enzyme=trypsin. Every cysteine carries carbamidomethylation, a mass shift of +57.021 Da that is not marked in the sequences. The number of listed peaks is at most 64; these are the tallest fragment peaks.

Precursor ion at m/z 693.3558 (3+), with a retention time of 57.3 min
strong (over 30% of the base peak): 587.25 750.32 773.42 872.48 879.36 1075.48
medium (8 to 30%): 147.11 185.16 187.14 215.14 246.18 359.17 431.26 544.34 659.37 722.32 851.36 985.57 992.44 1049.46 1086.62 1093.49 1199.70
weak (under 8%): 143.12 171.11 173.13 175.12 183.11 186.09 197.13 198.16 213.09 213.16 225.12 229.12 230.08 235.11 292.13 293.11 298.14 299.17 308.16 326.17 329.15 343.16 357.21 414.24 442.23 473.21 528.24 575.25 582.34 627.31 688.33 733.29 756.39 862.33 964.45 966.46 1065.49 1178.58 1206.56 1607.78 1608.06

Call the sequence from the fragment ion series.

Precursor: m/z 693.3558; charge: 3+; neutral mass: 2077.046 Da.

y ions in order from the C-terminus, measured from water plus a proton (19.018):
y1 147.11: +128.09 = K
y2 246.18: +99.07 = V
y4 431.26: +185.08 = tentatively A + N, or G + Q, order unknown
y5 544.34: +113.08 = L/I
y6 659.37: +115.03 = D
y7 773.42: +114.05 = N
y8 872.48: +99.06 = V
y9 985.57: +113.09 = L/I
y10 1086.62: +101.05 = T
y11 1199.70: +113.08 = L/I
From the last y ion to the whole peptide (MH+): 878.35 = an unassigned stretch

b-ion ladder, read starting at the N-terminus, from a single proton (1.007):
b 359.17: +358.16 = an unassigned stretch
b 473.21: +114.04 = tentatively N, or G + G
b 587.25: +114.04 = N
b 750.32: +163.07 = Y
b 879.36: +129.04 = E
b 992.44: +113.08 = L/I
b 1093.49: +101.05 = T

Partial sequence: [gap 358.16][gap 114.04]NYELTLVNDL[gap 185.08]VK. Each L may be isoleucine.

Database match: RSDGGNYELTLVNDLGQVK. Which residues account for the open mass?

- RSD: calculated 358.160, observed 358.16
- GG: calculated 114.043, observed 114.04
- GQ: calculated 185.080, observed 185.08
Its calculated mass is 2077.044 Da, and the precursor gives 2077.046.

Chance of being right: 0.99
Peak labels: 879.36 b8; 872.48 y8; 750.32 b7; 773.42 y7; 587.25 b6; 1075.48 b10-H2O; 431.26 y4; 544.34 y5; 722.32 a7; 992.44 b9; 851.36 a8; 1093.49 b10; 985.57 y9; 246.18 y2; 147.11 y1; 1086.62 y10; 185.16 internal LV-CO; 187.14 internal LT-CO; 659.37 y6; 215.14 internal LT; 359.17 b3; 1199.70 y11; 329.15 internal VND; 197.13 internal LT-H2O; 343.16 internal NDL; 213.16 internal LV; 293.11 internal YE; 299.17 internal LGQ; 473.21 b5; 186.09 internal GQ; 964.45 a9; 1065.49 a10; 230.08 internal ND; 442.23 internal LVND; 414.24 y4-NH3; 357.21 y3-NH3; 143.12 internal LG-CO; 756.39 y7-NH3; 862.33 b8-NH3; 229.12 internal DL; 733.29 b7-NH3; 171.11 internal LG